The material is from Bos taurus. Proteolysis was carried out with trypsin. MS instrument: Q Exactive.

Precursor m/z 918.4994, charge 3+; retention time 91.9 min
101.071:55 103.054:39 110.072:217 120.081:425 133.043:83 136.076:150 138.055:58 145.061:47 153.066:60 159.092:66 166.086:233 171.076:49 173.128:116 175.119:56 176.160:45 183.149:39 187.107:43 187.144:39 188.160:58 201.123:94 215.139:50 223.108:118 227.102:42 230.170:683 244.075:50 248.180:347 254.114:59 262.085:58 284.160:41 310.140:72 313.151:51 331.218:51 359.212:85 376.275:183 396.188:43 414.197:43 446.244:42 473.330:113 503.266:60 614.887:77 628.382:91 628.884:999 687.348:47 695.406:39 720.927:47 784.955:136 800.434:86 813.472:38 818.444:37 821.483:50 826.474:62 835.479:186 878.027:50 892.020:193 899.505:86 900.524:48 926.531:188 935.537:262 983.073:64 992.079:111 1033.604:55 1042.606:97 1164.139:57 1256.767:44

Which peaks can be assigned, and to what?
b8^2 at 628.884, whole tag at 230.170, Imm-F at 120.081, b14^2 at 935.537, y1 at 166.086, b13^2 at 892.020, b14-H2O^2 at 926.531, b12^2 at 835.479, b11^2 at 784.955, y2 at 223.108, int SL-CO at 173.128, b15^2 at 992.079, b16^2 at 1042.606, int SL at 201.123, b6 at 800.434, b7 at 899.505, b1 at 359.212, Imm-C(cam) at 133.043, y3 at 310.140, b15-H2O^2 at 983.073, b12-H2O^2 at 826.474, b3 at 503.266, int TC(cam) at 262.085, b18-H2O^2 at 1164.139, b16-H2O^2 at 1033.604, Imm-Q at 101.071, a1 at 331.218, int PSQ at 313.151, int TC(cam)-H2O at 244.075, int TL at 215.139, b10^2 at 720.927, int SG at 145.061, b5 at 687.348, b8 at 1256.767, int VS at 187.107, int PSQT at 414.197, b2 at 446.244, int TL-CO at 187.144

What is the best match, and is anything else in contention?
- (tmt)-ESGPSLVK(tmt)PSQTLSLTC(cam)TVSGF | firm, 99%